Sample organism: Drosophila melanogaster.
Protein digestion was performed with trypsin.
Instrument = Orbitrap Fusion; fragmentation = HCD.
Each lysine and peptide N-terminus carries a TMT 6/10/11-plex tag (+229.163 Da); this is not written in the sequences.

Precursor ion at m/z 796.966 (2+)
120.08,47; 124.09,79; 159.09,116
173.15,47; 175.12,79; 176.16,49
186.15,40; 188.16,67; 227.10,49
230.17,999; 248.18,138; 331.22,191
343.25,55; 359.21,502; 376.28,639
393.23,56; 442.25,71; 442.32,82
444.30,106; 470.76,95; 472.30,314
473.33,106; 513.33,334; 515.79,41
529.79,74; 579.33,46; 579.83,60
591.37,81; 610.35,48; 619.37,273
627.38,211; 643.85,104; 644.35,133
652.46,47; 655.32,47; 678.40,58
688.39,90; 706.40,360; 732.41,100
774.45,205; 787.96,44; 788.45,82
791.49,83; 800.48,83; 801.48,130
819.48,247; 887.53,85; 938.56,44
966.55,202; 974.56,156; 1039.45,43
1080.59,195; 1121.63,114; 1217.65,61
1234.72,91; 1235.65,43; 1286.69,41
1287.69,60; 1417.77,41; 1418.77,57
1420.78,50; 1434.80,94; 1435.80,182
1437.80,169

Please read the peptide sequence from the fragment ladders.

Precursor (2+) at m/z 796.966: neutral mass 1591.917 Da.

The y series is read from the C-terminus and starts from water plus a proton (19.018):
y1 376.28: +357.26 = K(+229.16)
y2 513.33: +137.05 = H
y3 627.38: +114.05 = N
y4 774.45: +147.07 = F
y5 887.53: +113.08 = L/I
y6 974.56: +87.03 = S
y7 1121.63: +147.07 = F
y8 1234.72: +113.09 = L/I
What remains between the final y ion and the whole peptide (MH+)? 358.20 = E with the terminal +229.16

b series (read from the N-terminus; start 1.007, a proton):
b1 359.21: +358.20 = E with the terminal +229.16
b2 472.30: +113.09 = L/I
b3 619.37: +147.07 = F
b4 706.40: +87.03 = S
b5 819.48: +113.08 = L/I
b6 966.55: +147.07 = F
b7 1080.59: +114.04 = N
b8 1217.65: +137.06 = H
From the last b ion to the whole peptide (MH+ - H2O): 357.26 = K(+229.16)

The matched peptide reads ELFSLFNHK and has a calculated mass of 1591.913 Da. The masses do not tell L from I, so that choice is not read from the ladders.

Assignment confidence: 99%
Ions assigned: 376.28 [y1], 513.33 [y2], 627.38 [y3], 774.45 [y4], 887.53 [y5], 974.56 [y6], 1121.63 [y7], 1234.72 [y8], 359.21 [b1], 472.30 [b2], 619.37 [b3], 706.40 [b4], 819.48 [b5], 966.55 [b6], 1080.59 [b7], 1217.65 [b8], 610.35 [y3-17], 688.39 [b4-18], 331.22 [a1], 444.30 [a2], 591.37 [a3], 678.40 [a4], 791.49 [a5], 938.56 [a6], 787.96 [p-18(2+)], 788.45 [p-17(2+)], 120.08 [imm. F], 230.17 [cleaved tag]